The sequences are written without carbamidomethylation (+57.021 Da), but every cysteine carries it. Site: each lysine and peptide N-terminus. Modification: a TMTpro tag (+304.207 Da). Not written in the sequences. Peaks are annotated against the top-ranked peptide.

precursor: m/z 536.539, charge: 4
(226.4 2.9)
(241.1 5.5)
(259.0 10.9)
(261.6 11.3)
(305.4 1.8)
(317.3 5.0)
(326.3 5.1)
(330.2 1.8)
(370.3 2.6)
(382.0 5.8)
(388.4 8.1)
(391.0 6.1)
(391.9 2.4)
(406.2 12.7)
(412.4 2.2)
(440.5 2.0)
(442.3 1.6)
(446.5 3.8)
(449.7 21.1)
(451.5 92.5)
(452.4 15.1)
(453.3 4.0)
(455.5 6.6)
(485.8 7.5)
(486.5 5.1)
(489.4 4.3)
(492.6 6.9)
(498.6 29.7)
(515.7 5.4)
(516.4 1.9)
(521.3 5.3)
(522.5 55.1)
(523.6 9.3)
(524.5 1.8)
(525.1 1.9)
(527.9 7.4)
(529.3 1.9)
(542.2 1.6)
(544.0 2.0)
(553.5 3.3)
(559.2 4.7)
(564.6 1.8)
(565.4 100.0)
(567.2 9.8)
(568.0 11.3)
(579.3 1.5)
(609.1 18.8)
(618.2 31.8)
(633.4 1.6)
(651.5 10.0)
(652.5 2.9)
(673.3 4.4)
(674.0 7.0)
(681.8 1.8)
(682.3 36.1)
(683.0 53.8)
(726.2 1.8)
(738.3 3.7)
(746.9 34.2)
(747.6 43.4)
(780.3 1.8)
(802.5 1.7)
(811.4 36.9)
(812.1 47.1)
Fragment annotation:
  451.5 y_1 +K
  522.5 y_2 +A
  651.5 y_3 +E
  406.2 b_5 2+
  567.2 b_7 2+ +CY
  618.2 b_8 2+ +T
  682.3 b_9 2+ +E
  746.9 b_10 2+ +E
  811.4 b_11 2+ +E
  609.1 b_8-H2O 2+
  452.4 y_1 M+1
  523.6 y_2 M+1
  652.5 y_3 M+1
Assignment: HLVGVCYTEEEAK
Confidence in the match: secure
Elemental formula: C82[13C]14H153N19[15N]4O29S | Theoretical neutral mass: 2142.1276 Da | Explained intensity: 43% | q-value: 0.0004 | From protein: Cytochrome c1, heme protein, mitochondrial (Cyc1, Q9D0M3) | Protein positions: 134-146 | Residues the ladder does not order: H1-V5, C6-Y7

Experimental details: This sample is of Mus musculus origin. Proteomics part of a multi-omics study of retinal aging across nine genetically diverse mouse strains (C57BL/6J, 129S1/SvImJ, NZO/HlLtJ, WSB/EiJ, CAST/EiJ, PWK/PhJ, NOD/ShiLtJ, A/J, BALB/cJ) at 4, 12 and 18+ months in both sexes. Retinal samples were randomized into TMTpro 16-plex multiplexes with a pooled carrier channel, so each run mixes strains and ages. Recorded for this sample: material: retina; mixed conditions: nine mouse strains at 4, 12 and 18 months, both sexes, plus pooled carrier channel. The protein sample was treated with trypsin for digestion. MS instrument: Orbitrap Eclipse | fragmentation: CID. Low-resolution MS/MS; allow 0.5 m/z on fragment masses.